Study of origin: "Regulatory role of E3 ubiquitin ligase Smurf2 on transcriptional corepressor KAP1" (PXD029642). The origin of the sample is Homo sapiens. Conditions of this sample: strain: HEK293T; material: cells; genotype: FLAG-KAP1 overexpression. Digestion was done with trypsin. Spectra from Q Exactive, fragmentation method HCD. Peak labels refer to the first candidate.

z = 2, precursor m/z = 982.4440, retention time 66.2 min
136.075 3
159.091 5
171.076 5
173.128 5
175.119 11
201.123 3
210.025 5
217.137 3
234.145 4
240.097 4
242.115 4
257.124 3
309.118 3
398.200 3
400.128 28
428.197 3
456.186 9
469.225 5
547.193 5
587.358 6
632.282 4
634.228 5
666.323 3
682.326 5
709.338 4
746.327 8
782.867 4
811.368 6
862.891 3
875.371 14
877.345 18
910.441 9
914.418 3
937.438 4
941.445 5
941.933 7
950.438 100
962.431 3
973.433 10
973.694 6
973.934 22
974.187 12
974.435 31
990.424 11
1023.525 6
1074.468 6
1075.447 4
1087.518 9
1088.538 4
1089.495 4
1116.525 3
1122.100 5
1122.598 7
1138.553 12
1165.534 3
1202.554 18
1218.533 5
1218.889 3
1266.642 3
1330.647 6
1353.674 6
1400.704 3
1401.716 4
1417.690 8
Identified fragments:
| m/z | ion |
|---|---|
| 175.119 | y1 |
| 469.225 | y3 |
| 632.282 | y4 |
| 746.327 | y5 |
| 875.371 | y6 |
| 974.435 | y7 |
| 1087.518 | y8 |
| 1202.554 | y9 |
| 1330.647 | y10 |
| 1417.690 | y11 |
| 709.338 | y11++ |
| 782.867 | y12++ |
| 862.891 | y13++ |
| 240.097 | b2 |
| 400.128 | b3 |
| 547.193 | b4 |
| 634.228 | b5 |
| 877.345 | b7 |
| 990.424 | b8 |
| 1089.495 | b9 |
| 1218.533 | b10 |
| 682.326 | y5-CH4SO |
| 811.368 | y6-CH4SO |
| 910.441 | y7-CH4SO |
| 1023.525 | y8-CH4SO |
| 1138.553 | y9-CH4SO |
| 1266.642 | y10-CH4SO |
| 1353.674 | y11-CH4SO |
| 950.438 | p-CH4SO++ |
| 973.433 | p-H2O++ |
| 973.934 | p-NH3++ |
| 136.075 | imm(Y) |
Best hit: (pyro)-QQC(cam)FSKDIVENYFM(ox)R
Estimated confidence: 90%
PTMs: cyclisation to pyroglutamate on the N-terminus, carbamidomethylation on C3 and oxidation on M14 | Calculated mass: 1962.8604 Da | Precursor error: +6.6 ppm | Backbone bonds with an ion: 12 of 14 | Stretches of unproven order: Q1-Q2, F13-M14